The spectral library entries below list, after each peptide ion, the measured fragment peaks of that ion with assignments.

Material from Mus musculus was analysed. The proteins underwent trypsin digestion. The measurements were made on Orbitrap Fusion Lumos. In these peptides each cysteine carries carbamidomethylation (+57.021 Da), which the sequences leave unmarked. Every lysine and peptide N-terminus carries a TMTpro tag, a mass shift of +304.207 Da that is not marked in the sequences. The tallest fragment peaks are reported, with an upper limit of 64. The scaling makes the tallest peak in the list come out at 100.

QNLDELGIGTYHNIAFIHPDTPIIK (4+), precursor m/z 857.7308
102.055 (5) = imm E
110.072 (100) = imm H
120.081 (11) = imm F
136.076 (12) = imm Y
183.150 (13) = internal PI-CO
185.093 (4) = internal PD-CO
211.145 (7) = internal PI
213.088 (18) = internal PD
228.135 (5) = internal NL
230.171 (13)
245.078 (6) = internal DE
252.110 (6) = internal HN
296.126 (5) = internal PDT-H2O
305.216 (8) = intact tag
314.136 (13) = internal PDT
367.162 (5)
387.776 (6) = y4(2+)
388.218 (6)
388.285 (4)
433.275 (14) = b1
451.322 (53) = y1
452.740 (6)
524.272 (5) = internal PDTPI
537.793 (6)
547.318 (21) = b2
564.407 (50) = y2
573.241 (5)
583.299 (6)
660.403 (15) = b3
677.492 (13) = y3
686.326 (5)
696.386 (9)
757.366 (4)
774.546 (53) = y4
775.432 (27) = b4
775.565 (9)
776.424 (8)
809.433 (5)
823.432 (12) = b12(2+)
866.458 (5)
871.448 (5) = b13-H2O(2+)
875.593 (15) = y5
876.469 (5)
880.455 (33) = b13(2+)
904.470 (49) = b5
922.996 (6)
928.492 (4) = b14-NH3(2+)
936.997 (20) = b14(2+)
964.007 (6) = b15-NH3(2+)
972.515 (30) = b15(2+)
989.553 (4)
990.615 (7) = y6
1017.550 (20) = b6
1032.058 (6)
1046.053 (14) = b16(2+)
1047.034 (5)
1074.578 (39) = b7
1087.673 (28) = y7
1102.597 (5) = b17(2+)
1187.657 (13) = b8
1206.723 (4) = y8-H2O
1224.730 (5) = y8
1345.741 (5) = b10
1508.795 (5) = b11
Estimated probability: 99%

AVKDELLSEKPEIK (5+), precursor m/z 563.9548
110.072 (50)
112.144 (13)
116.516 (13)
120.082 (27)
169.098 (12)
175.120 (19)
227.105 (27) = internal PE
230.172 (31)
305.215 (68) = intact tag
388.290 (36)
395.756 (14) = y4(2+)
417.758 (15)
451.323 (100) = y1
454.320 (25) = b3(2+)
484.769 (13)
511.832 (42) = b4(2+)
575.851 (31)
576.354 (71) = b5(2+)
582.365 (21)
618.900 (20)
632.890 (66) = b6(2+)
638.384 (20)
649.390 (18) = internal SEK
653.390 (13)
654.407 (16)
676.432 (14) = y6(2+)
689.429 (19) = b7(2+)
751.431 (13)
790.503 (32) = y4
875.482 (27)
974.436 (11)
1336.649 (14)
2368.731 (15)
2493.690 (14)
Estimated probability: 99%

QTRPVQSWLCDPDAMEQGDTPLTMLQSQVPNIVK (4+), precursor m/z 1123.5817
101.071 (5) = imm Q
167.082 (4)
183.150 (7) = internal PL-CO
200.141 (4)
211.145 (6) = internal PL
212.104 (26) = internal PN
216.099 (10) = internal QS
230.172 (7)
233.096 (5) = internal TM
242.150 (6) = internal LQ
284.126 (3) = internal PDA
294.183 (16) = internal TPL-H2O
305.216 (4) = intact tag
312.194 (10) = internal TPL
325.189 (15) = internal PVQ
326.147 (4)
424.258 (4) = internal VPNI
425.224 (4)
433.274 (3) = b1
437.790 (10) = y5(2+)
443.232 (5) = internal PLTM
451.322 (52) = y1
507.275 (8)
550.391 (42) = y2
551.404 (8)
556.321 (4) = internal PLTML
630.365 (3)
644.363 (9) = b8(2+)
663.477 (13) = y3
684.380 (3) = internal PLTMLQ
690.423 (4) = b3
700.904 (9) = b9(2+)
777.521 (9) = y4
780.920 (7) = b10(2+)
781.425 (8) = b10(2+)+i
838.434 (48) = b11(2+)
844.324 (4)
857.548 (4) = y5-NH3
873.571 (4)
874.572 (100) = y5
876.545 (11)
877.523 (3)
886.968 (3) = b12(2+)
944.474 (21) = b13(2+)
945.495 (10)
973.647 (7) = y6
979.994 (21) = b14(2+)
1045.524 (10) = b15(2+)
1110.042 (12) = b16(2+)
1174.073 (7) = b17(2+)
1174.567 (13) = b17(2+)+i
1188.726 (4) = y8
1260.091 (12) = b19(2+)
1287.719 (3) = b8
1288.603 (5)
1301.636 (4)
1302.115 (8)
1302.589 (6)
1310.648 (8)
1311.121 (15)
1400.800 (4) = b9
1675.873 (10) = b11
1676.848 (9)
1677.881 (3)
Estimated probability: 99%

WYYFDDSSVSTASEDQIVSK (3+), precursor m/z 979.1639
101.071 (10) = imm Q
110.071 (9)
116.593 (7)
120.081 (49) = imm F
136.076 (27) = imm Y
171.078 (9) = internal ST-H2O
189.088 (15) = internal ST
217.082 (8) = internal SE
227.066 (9)
230.171 (18)
242.115 (9)
244.095 (16) = internal DQ
263.105 (14) = internal FD
300.085 (9)
305.216 (32) = intact tag
378.132 (14) = internal FDD
451.322 (58) = y1
491.293 (37) = b1
521.767 (8)
538.354 (95) = y2
541.193 (11) = internal YFDD
632.283 (8)
637.423 (94) = y3
653.359 (9)
654.355 (59) = b2
655.367 (16)
750.514 (13) = y4
789.430 (15) = a3
817.424 (100) = b3
964.495 (37) = b4
993.597 (10) = y6
1079.519 (23) = b5
1194.545 (23) = b6
1281.576 (22) = b7
1332.613 (10)
1350.612 (33) = b8-H2O
1368.623 (15) = b8
1467.668 (10) = b9
1531.273 (10)
Estimated probability: 99%

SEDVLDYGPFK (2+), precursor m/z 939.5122
230.171 (54)
303.545 (16)
305.215 (45) = intact tag
342.086 (16)
360.543 (16)
376.253 (17)
392.246 (25) = b1
400.232 (28)
451.323 (86) = y1
597.352 (18)
617.268 (19)
636.320 (100) = b3
695.445 (49) = y3
735.387 (46) = b4
736.401 (19)
752.468 (33) = y4
823.189 (17)
848.464 (18) = b5
904.241 (16)
915.524 (30) = y5
916.526 (34) = y5+i
963.506 (43) = b6
964.502 (82)
1095.307 (20)
1724.956 (23)
Estimated probability: 99%